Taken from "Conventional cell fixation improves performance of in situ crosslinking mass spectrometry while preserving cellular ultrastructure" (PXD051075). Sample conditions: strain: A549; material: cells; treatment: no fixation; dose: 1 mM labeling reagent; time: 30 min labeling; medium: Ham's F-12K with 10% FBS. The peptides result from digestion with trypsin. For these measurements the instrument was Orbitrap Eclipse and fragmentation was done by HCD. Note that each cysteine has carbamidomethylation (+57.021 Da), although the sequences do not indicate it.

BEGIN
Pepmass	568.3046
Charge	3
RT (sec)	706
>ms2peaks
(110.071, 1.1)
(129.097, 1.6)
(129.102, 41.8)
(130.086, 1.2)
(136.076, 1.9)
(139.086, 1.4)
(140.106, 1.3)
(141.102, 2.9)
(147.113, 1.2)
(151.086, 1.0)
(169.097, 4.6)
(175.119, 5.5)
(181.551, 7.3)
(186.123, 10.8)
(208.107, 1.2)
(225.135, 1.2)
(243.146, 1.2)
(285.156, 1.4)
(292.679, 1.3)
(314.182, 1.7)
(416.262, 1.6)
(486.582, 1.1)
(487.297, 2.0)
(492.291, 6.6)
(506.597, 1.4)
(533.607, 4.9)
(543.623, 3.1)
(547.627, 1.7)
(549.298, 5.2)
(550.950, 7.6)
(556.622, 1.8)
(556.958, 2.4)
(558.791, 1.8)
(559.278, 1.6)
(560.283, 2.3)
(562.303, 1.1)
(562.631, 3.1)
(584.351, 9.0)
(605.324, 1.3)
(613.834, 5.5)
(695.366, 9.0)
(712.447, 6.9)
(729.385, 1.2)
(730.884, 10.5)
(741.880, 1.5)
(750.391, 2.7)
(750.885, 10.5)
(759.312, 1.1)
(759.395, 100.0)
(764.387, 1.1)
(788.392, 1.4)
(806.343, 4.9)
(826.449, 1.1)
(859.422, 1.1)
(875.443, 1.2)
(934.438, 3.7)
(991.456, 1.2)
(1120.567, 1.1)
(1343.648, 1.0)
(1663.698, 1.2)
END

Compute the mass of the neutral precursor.
The m/z less the proton mass (1.00728), all multiplied by 3, is 1701.892 Da.

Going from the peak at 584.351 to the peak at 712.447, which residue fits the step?
The observed gap, 128.096, agrees with the residue mass of lysine (K), 128.095.

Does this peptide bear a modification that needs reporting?
No modification to report.

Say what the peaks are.
y1+ +R 175.119
y3+ +QI 416.262
y4+ +A 487.297
y5+ +P 584.351
y5++ 292.679
y6+ +K 712.447
y8++ +RD 492.291
y10++ +QD 613.834
y11++ +Y 695.366
y12++ +A 730.884
y13++ +G 759.395
y13+++ 506.597
y14+++ +K 549.298
b2+ +GK 186.123
b3+ +G 243.146
b4+ +A 314.182
b9+ 991.456
b10++ +K 560.283
y10-NH3++ 605.324
y13-H2O++ 750.391
y13-NH3++ 750.885
b2-NH3+ 169.097
b3-H2O+ 225.135
precursor-H2O+++ 562.303
precursor-NH3+++ 562.631
imm Y 136.076

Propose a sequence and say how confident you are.
GKGAYQDRDKPAQIR
Certainty: 99%